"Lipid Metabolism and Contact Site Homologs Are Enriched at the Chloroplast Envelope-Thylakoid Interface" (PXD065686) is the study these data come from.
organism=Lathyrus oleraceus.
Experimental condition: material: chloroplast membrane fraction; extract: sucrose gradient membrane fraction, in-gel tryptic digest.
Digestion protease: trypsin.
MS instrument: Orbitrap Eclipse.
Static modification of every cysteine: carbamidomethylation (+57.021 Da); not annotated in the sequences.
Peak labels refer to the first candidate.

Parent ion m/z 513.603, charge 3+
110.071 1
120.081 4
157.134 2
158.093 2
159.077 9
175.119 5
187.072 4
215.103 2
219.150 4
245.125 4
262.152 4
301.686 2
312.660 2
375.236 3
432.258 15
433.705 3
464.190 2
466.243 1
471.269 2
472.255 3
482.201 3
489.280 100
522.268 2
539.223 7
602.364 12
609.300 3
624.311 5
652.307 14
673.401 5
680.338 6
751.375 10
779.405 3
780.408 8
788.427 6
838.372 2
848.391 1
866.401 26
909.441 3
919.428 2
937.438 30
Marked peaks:
y5	489.28
b10	937.44
b9	866.40
y4	432.26
b7	652.31
y6	602.36
b8	751.38
a2	159.08
b6	539.22
y8	788.43
y1	175.12
y7	673.40
a7	624.31
y2-NH3	245.13
b2	187.07
y2	262.15
b9(2+)	433.71
y5-NH3	472.26
b5	482.20
y3	375.24
a10	909.44
y5-H2O	471.27
int. VD	215.10
b10-H2O	919.43
b5-H2O	464.19
y1-NH3	158.09
y6(2+)	301.69
immonium H	110.07
b9-H2O	848.39
Putative IDs:
1. DAASHGLVDAIGGLSR | confident
Modifications: none
Formula: C64H107N21O23
Share of listed intensity explained: 88%
Cleavages seen: 12 of 15
Stretches of unproven order: D1-A2, A3-H5